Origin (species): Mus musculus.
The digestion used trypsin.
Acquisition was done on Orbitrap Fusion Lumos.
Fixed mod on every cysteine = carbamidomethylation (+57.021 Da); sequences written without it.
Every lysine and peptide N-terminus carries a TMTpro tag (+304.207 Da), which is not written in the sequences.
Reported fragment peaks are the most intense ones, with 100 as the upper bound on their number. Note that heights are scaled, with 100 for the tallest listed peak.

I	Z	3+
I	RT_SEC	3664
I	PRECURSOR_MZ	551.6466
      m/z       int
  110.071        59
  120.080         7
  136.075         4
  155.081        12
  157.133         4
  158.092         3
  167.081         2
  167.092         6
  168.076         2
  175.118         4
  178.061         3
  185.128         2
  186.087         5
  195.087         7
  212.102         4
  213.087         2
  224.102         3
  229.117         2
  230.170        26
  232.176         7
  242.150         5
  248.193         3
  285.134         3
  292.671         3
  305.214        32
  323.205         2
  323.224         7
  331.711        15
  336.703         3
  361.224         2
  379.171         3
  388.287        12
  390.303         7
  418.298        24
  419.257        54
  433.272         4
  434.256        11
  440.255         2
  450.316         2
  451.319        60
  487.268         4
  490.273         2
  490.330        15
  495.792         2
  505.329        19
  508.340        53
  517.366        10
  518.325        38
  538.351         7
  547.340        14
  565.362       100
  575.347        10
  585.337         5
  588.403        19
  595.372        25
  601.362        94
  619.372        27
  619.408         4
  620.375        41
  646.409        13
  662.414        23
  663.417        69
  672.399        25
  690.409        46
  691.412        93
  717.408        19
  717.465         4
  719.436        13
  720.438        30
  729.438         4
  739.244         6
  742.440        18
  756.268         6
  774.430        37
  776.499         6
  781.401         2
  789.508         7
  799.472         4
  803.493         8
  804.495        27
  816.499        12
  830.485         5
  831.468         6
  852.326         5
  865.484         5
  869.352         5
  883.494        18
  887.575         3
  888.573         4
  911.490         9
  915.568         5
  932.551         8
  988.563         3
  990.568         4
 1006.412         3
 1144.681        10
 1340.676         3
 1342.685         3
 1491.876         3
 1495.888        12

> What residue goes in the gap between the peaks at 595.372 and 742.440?
gap=147.068; residue=phenylalanine (F); residue mass=147.068

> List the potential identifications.
* LSPDGHFGSK, probability 0.99

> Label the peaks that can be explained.
imm H (110.071), imm F (120.080), cleaved tag (305.214), a1 (390.303), b1 (418.298), y5(2+) (440.255), y1 (451.319), b2 (505.329), y2 (538.351), y3 (595.372), b4 (717.408), y4 (742.440), b5 (774.430), a6 (883.494), b6 (911.490)
Another precursor seems to contribute: NVTAIQGPGGK (3+), giving y2 (508.340), b2 (518.325), y3 (565.362), b3 (619.372), y4 (662.414), b4 (690.409), y5 (719.436), b5 (803.493)